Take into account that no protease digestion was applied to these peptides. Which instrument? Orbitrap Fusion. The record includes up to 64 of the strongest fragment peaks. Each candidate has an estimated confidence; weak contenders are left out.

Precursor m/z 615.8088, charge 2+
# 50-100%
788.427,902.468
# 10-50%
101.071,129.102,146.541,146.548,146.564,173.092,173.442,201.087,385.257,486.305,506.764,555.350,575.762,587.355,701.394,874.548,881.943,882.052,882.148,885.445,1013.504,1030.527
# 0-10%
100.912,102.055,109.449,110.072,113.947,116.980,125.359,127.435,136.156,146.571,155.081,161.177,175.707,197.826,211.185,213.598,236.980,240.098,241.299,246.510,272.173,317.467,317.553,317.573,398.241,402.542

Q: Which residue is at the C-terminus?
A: Leucine or isoleucine (L/I).

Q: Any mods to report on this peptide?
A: No, none.

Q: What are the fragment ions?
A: 385.257 [y3 +PRI], 486.305 [y4 +T], 587.355 [y5 +T], 701.394 [y6 +N], 788.427 [y7 +S], 902.468 [y8 +N], 1030.527 [y9 +Q], 201.087 [b2 +AE], 885.445 [y8-NH3], 1013.504 [y9-NH3], 506.764 [y9-H2O²⁺], 173.092 [a2], 101.071 [imm(Q)], 102.055 [imm(E)]

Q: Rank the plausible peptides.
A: AEQNSNTTPRI
ID confidence: confident, 99%

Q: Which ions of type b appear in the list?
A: b2.

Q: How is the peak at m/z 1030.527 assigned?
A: The peak at m/z 1030.527 is assigned to y9, which represents the last 9 residues (QNSNTTPRI), charge 1+.

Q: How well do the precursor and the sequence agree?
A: Theoretical m/z 615.8073; mass error +2.5 ppm.

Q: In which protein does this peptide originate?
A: Activating transcription factor 7-interacting protein 1 (ATF7IP, Q6VMQ6), residues 922 to 932.